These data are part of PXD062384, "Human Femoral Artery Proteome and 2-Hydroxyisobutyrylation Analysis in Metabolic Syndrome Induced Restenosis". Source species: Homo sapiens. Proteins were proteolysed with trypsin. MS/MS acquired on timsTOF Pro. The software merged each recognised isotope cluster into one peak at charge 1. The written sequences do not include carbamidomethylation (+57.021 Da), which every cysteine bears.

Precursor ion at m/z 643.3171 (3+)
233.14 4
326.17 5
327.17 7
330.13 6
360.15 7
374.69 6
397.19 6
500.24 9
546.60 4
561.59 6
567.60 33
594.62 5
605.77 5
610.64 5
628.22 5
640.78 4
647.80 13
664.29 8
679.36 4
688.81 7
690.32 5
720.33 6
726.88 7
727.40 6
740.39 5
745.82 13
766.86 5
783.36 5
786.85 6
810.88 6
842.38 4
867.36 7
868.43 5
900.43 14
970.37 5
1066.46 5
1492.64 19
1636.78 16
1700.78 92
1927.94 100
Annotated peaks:
- precursor, 1927.94
- y15, 1700.78
- y15-CH4SO, 1636.78
- y16(2+), 900.43
- y13(2+), 745.82
- b7, 727.40
- int(PLD), 326.17
- y15-NH3(2+), 842.38
Likeliest peptide: KVPLDSSPATCHNNIM[Oxidation]K, 90%
Mods: oxidation on M16 | Taxon: Homo sapiens